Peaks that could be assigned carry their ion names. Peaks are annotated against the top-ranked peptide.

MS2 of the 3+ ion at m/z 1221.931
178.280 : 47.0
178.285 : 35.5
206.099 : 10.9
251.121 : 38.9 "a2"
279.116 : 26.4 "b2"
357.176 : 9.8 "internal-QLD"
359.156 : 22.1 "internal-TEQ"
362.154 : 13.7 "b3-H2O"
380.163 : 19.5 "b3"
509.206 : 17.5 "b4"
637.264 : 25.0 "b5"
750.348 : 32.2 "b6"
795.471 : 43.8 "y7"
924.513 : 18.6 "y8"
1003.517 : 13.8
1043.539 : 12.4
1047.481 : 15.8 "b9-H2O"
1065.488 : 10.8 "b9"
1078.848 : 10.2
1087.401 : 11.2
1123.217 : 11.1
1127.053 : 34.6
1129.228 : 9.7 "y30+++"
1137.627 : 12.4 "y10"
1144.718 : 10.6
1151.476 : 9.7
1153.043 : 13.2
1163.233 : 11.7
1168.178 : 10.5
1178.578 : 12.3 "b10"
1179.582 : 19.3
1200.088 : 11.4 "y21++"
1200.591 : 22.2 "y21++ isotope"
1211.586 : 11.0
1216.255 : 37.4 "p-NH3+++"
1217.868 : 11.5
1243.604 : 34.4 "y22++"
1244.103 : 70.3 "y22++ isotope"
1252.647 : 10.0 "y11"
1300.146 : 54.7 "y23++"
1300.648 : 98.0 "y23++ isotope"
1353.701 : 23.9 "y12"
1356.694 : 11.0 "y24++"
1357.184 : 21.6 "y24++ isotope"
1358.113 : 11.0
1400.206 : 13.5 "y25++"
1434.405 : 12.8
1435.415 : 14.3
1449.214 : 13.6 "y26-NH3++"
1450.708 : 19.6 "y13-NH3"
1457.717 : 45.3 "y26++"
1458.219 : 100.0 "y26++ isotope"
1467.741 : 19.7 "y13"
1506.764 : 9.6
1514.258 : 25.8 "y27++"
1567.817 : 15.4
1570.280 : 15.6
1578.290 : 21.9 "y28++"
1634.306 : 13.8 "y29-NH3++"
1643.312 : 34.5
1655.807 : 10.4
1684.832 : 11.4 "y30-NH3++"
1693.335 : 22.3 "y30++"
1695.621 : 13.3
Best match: MFTEQLDSIISFAEELNEVNTDNVEPTTHVLK 0.99
Monoisotopic mass: 3662.7662 Da
Bond coverage: 16 of 31
Protein: Glutamyl-tRNA(Gln) amidotransferase subunit C (gatC, O06492)
Taxon: Bacillus subtilis

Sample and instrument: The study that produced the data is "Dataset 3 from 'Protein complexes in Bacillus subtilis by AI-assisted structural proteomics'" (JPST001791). Sample: Bacillus subtilis subsp. subtilis str. 168. Conditions of this sample: strain: 168; material: cells, soluble proteome; treatment: in-cell crosslinking with DSSO; extract: crosslinked peptides enriched by cation exchange and size exclusion chromatography. Enzyme: trypsin. For these measurements the instrument was Orbitrap Fusion Lumos.